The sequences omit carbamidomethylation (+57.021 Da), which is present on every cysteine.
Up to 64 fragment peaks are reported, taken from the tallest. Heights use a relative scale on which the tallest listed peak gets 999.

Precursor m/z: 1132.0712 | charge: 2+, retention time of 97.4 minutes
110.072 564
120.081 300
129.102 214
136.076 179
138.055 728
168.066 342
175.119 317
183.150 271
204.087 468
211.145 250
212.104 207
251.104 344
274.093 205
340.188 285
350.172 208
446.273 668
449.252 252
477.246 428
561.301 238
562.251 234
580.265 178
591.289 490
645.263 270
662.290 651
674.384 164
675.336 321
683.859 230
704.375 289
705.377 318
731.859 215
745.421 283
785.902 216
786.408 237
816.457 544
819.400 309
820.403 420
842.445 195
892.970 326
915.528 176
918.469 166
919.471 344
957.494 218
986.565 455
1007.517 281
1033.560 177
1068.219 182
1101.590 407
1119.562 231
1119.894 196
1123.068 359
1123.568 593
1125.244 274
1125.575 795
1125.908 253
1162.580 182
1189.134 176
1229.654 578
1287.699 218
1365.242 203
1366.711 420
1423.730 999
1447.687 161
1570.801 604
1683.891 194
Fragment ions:
y1: 175.119
y4: 446.273
y5: 561.301
y6: 674.384
y7: 745.421
y8: 816.457
y9: 915.528
y10: 986.565
y11: 1101.590
y12: 1229.654
y13: 1366.711
y13^2+: 683.859
y14: 1423.730
y15: 1570.801
y15^2+: 785.902
y16: 1683.891
y16^2+: 842.445
y17^2+: 892.970
y18^2+: 957.494
b2: 251.104
b3: 350.172
b5: 580.265
b13: 1447.687
b5-18: 562.251
b6-18: 675.336
p-18^2+: 1123.068
p-17^2+: 1123.568
imm H: 110.072
imm F: 120.081
imm Y: 136.076
y15^2+ iso1: 786.408
Match: SYVETLFGHQDAVAALDALSR [high]
Mods: none
Matched intensity: 51%
Taxon: Homo sapiens

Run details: The biological material was derived from Homo sapiens. Tandem mass spectra were obtained by HCD.